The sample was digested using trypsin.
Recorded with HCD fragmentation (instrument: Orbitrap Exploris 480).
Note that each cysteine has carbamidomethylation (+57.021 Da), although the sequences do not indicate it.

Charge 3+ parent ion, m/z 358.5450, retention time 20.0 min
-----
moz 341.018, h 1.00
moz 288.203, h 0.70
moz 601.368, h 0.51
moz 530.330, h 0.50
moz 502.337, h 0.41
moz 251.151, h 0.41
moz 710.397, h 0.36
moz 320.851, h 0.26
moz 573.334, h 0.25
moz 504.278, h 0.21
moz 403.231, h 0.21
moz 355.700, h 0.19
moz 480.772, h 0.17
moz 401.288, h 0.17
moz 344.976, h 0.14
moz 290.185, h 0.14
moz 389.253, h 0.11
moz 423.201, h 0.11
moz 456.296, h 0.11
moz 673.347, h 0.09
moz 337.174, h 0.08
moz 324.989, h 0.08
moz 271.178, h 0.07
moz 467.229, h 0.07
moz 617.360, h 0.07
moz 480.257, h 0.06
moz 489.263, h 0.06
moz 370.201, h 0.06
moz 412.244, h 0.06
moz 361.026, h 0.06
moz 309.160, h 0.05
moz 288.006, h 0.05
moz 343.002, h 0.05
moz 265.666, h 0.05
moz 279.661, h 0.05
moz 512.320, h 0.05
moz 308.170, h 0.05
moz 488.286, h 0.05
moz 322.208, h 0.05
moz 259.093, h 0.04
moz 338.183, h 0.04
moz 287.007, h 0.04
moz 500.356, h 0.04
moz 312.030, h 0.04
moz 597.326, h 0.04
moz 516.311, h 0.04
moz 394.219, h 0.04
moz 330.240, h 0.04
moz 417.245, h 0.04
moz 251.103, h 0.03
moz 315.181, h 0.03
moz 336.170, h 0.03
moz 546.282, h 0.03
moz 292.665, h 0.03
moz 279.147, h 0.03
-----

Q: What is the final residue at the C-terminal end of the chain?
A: Arginine (R)

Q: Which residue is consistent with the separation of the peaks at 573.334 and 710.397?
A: The interval measures 137.063 and matches histidine (H), residue mass 137.059.

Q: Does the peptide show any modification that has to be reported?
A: No.

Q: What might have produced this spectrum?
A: LHIHGLDLR
Probability: 99%

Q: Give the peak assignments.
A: 251.15 -> b2, 271.18 -> y2-17, 279.66 -> b5^2+, 288.20 -> y2, 308.17 -> internal-IHG, 320.85 -> y8^3+, 355.70 -> y6^2+, 403.23 -> y3, 412.24 -> y7^2+, 423.20 -> internal-HGLD, 480.77 -> y8^2+, 516.31 -> y4, 573.33 -> y5, 710.40 -> y6